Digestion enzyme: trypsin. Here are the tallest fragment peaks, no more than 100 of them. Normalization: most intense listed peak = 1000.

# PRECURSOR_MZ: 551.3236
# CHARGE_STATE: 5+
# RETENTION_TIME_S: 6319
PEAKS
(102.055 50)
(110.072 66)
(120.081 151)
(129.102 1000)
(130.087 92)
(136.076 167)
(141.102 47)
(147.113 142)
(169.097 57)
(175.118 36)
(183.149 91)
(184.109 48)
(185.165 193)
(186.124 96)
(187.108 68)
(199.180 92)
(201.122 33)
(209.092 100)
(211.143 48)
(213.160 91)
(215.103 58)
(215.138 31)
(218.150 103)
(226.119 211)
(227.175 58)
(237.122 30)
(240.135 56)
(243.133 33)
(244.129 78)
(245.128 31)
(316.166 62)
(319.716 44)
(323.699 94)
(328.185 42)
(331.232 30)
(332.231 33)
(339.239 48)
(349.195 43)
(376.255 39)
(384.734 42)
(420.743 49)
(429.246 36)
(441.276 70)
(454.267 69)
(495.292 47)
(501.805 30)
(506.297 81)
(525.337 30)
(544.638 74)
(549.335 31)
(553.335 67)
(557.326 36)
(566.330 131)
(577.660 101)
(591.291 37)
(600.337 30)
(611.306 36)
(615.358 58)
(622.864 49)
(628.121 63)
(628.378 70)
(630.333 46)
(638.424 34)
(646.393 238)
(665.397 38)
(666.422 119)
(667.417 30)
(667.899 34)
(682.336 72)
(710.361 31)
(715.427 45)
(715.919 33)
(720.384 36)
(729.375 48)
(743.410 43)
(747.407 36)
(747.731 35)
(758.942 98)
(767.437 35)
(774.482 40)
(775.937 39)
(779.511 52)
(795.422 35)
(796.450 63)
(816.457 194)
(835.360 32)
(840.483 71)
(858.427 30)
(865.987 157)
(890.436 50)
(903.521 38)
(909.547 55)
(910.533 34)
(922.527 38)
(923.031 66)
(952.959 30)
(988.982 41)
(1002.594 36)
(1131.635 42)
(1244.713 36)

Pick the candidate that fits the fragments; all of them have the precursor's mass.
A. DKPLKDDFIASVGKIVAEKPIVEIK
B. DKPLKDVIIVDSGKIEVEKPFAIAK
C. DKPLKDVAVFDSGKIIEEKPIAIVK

The answer is B. Tally of matched b and y ions: 4 for A, 28 for B and 6 for C.

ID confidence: secure
Peak annotations:
129.102 → y1-H2O
646.393 → y6
226.119 → b2-H2O
816.457 → y15 2+
865.987 → y16 2+
120.081 → imm F
147.113 → y1
566.330 → y10 2+
666.422 → internal-PLKDVI
218.150 → y2
577.660 → y16 3+
758.942 → y14 2+
323.699 → y6 2+
130.087 → y1-NH3
506.297 → y14 3+
244.129 → b2
544.638 → y15 3+
454.267 → b4
553.335 → internal-PLKDV
923.031 → y17 2+ 13C
796.450 → b7
316.166 → internal-PFA
615.358 → y17 3+
909.547 → b8
102.055 → imm E
622.864 → y11 2+
339.239 → internal-KPL
715.427 → y13 2+
349.195 → b6 2+
1131.635 → y10
328.185 → internal-DVI
774.482 → y7
903.521 → y8
922.527 → y17 2+
1244.713 → y11
1002.594 → y9
557.326 → y10-H2O 2+
429.246 → internal-PFAI
201.122 → y2-NH3
549.335 → y5
331.232 → y3
501.805 → y9 2+